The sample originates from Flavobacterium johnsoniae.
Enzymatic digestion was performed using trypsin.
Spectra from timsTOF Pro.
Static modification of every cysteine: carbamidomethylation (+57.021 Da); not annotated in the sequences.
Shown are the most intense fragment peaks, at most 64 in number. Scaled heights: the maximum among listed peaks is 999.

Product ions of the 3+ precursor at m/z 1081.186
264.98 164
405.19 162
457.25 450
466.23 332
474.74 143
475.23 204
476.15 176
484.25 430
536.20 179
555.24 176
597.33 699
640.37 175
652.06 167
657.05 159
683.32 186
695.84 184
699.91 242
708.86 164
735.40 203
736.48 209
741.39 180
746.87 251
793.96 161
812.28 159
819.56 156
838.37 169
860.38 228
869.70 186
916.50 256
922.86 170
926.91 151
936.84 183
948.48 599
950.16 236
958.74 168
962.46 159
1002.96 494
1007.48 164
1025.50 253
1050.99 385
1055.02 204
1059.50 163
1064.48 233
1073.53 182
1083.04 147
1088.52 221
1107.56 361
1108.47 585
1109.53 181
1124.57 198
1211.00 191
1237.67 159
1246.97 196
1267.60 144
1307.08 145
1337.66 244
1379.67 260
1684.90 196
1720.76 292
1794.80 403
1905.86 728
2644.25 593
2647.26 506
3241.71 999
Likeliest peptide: (-17.03)-QTGTIINGQEVLVDAPQNQSGCPGDYLDLR
Conf.: highly likely, 90%
Other candidates: none
Calculated monoisotopic mass: 3240.5357 Da
Backbone bonds with an ion: 8 of 29
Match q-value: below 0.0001
Protein: Lipocalin-like domain-containing protein (SAMN05444388_102407, A0A1M5J6U0)
Position in protein: 42-71
Neutral mass: 3240.536 Da
Order taken from the database: Q1-I5, N7-E10, D14-A15, P16-C22, P23-R30
Annotation:
y8: 948.48
y8(2+): 474.74
y15(2+): 860.38
y17: 1905.86
y18(2+): 1002.96
y19(2+): 1059.50
y25(2+): 1379.67
b5: 484.25
b6: 597.33
b10: 1025.50
b11: 1124.57
y19-17(2+): 1050.99
b5-18: 466.23
b10-18: 1007.48